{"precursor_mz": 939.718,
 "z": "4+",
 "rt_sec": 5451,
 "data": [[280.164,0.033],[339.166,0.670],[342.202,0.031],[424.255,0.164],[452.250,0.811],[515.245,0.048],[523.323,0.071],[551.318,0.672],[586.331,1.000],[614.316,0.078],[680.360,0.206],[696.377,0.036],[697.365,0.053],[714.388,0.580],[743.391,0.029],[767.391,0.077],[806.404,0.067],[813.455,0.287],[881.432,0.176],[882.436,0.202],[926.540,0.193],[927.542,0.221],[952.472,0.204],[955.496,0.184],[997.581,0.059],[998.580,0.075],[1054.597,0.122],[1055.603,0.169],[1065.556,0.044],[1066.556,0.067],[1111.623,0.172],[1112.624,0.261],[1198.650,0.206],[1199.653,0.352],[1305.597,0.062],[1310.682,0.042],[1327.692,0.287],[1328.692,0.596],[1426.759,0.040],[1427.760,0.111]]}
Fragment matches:
* 714.388 = y(12)²⁺
* 955.496 = y(18)²⁺
* 1427.760 = y(12)
* 1305.597 = b(12)
Best hit: SQAEDVRVEGSFPVTMLPGDGVGPELMHAVKEVFK (confidence 60%)

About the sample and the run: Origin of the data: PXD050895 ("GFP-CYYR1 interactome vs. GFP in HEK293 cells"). The analysed material came from Homo sapiens. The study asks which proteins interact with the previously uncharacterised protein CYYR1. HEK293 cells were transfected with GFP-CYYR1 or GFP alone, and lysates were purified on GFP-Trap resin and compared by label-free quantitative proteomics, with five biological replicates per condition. Digestion of the proteins employed trypsin. Instrument: Q Exactive HF-X, HCD.